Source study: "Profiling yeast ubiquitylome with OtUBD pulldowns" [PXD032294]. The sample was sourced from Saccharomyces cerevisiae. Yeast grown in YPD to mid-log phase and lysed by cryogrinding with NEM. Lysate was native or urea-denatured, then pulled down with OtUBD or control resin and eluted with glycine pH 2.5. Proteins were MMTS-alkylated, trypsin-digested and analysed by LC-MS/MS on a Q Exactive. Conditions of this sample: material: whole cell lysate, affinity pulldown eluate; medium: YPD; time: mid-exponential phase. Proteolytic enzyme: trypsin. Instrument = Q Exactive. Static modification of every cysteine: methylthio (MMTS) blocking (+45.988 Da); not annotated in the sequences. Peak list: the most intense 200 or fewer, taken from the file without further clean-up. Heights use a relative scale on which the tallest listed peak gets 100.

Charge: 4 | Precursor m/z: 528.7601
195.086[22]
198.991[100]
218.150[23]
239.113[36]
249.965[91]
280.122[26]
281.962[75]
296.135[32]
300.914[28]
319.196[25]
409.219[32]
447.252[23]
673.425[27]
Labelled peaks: 218.150 y2, 319.196 y3, 447.252 y4, 673.425 y6, 239.113 b2, 296.135 b3, 409.219 b4
Peptide matches:
1) THGLTDGTECLQHLIQTAK (confidence 90%)
Modifications: only the fixed ones; Formula: C88H146N26O30S2; Calculated mass: 2111.0140 Da; Precursor mass error: -1.3 ppm; Intensity explained: 37%; Backbone bonds with an ion: 7 of 18; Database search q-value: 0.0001; Protein's organism: Saccharomyces cerevisiae; Precursor neutral mass: 2111.011 Da